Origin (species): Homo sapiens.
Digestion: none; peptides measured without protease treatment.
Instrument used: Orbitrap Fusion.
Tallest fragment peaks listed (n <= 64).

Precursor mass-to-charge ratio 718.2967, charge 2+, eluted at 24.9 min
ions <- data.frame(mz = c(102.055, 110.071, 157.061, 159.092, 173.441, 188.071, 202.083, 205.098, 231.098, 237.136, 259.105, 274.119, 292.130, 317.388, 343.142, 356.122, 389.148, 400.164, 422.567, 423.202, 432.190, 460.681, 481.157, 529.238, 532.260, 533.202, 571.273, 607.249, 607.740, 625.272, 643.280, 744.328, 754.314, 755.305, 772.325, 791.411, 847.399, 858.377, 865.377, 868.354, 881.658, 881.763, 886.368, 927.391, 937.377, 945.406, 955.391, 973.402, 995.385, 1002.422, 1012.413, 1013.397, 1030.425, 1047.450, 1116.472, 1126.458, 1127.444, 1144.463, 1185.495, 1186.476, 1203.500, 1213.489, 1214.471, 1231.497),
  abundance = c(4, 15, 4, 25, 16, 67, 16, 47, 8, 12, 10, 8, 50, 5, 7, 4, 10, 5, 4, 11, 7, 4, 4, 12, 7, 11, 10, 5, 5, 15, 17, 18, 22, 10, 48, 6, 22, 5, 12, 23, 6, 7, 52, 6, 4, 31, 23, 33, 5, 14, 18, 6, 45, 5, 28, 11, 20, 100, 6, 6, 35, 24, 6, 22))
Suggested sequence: EENRNENSGNSW, high, 99%
PTMs: none
Precursor mass error: +2.0 ppm
Explained intensity: 76%
Backbone bonds with an ion: 8 of 11
Species: Homo sapiens
Observed mass: 1434.579 Da
Peaks accounted for:
102.055 a1
159.092 immonium W
202.083 internal NS
205.098 y1
231.098 a2
259.105 internal NSG
274.119 y2-H2O
292.130 y2
389.148 y3-NH3
529.238 b4
533.202 y5-NH3
607.249 b11-H2O^2
607.740 b11-NH3^2
625.272 b5-H2O
643.280 b5
744.328 a6
754.314 b6-H2O
755.305 b6-NH3
772.325 b6
858.377 a7
868.354 b7-H2O
886.368 b7
945.406 a8
955.391 b8-H2O
973.402 b8
1002.422 a9
1012.413 b9-H2O
1013.397 b9-NH3
1030.425 b9
1116.472 a10
1126.458 b10-H2O
1127.444 b10-NH3
1144.463 b10
1203.500 a11
1213.489 b11-H2O
1214.471 b11-NH3
1231.497 b11